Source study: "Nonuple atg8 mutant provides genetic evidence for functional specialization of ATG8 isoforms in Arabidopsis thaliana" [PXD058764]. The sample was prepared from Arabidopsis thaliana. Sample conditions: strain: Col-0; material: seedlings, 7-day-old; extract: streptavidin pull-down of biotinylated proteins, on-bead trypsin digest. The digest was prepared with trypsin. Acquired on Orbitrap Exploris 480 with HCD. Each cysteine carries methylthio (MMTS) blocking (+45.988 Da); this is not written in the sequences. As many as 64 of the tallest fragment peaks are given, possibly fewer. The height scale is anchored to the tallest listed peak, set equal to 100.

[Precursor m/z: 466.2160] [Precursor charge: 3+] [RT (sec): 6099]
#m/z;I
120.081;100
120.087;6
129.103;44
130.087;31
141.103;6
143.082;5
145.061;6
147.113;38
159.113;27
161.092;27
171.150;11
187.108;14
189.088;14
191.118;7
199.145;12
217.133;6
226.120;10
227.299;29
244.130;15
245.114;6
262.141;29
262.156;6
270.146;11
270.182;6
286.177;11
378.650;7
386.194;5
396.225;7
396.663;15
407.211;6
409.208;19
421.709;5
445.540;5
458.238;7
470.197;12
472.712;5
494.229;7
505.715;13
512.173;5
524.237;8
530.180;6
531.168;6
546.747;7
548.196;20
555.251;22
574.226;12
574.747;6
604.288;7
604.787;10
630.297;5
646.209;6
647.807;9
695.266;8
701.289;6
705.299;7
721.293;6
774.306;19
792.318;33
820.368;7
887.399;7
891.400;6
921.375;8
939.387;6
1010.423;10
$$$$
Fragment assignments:
- y(1) +K, 147.11
- y(2) +D, 262.14
- y(3) +F, 409.21
- y(4) +D[Cation:Al], 548.20
- y(5) +F, 695.27
- y(6) +P, 792.32
- y(6)++, 396.66
- y(7) +F, 939.39
- y(7)++, 470.20
- y(8) +A, 1010.42
- y(8)++, 505.72
- y(9)++ +V, 555.25
- y(10)++ +V, 604.79
- b(2) +TS, 189.09
- y(1)-H2O, 129.10
- y(1)-NH3, 130.09
- y(2)-H2O, 244.13
- y(2)-NH3, 245.11
- y(4)-H2O, 530.18
- y(4)-NH3, 531.17
- y(6)-H2O, 774.31
- y(7)-H2O, 921.38
- b(3)-H2O, 270.15
- a(2), 161.09
- int. SV-CO, 159.11
- int. VV-CO, 171.15
- int. SV, 187.11
- int. VV, 199.15
- int. VVA, 270.18
- int. SVV, 286.18
- int. PFD[Cation:Al]FD, 646.21
- imm F, 120.08
Putative peptide: TSVVAFPFDFDK with an aluminium ion in place of three protons (+23.958 Da) (unlocalised)
Confidence: fairly high, 90%
Other possibilities: none in contention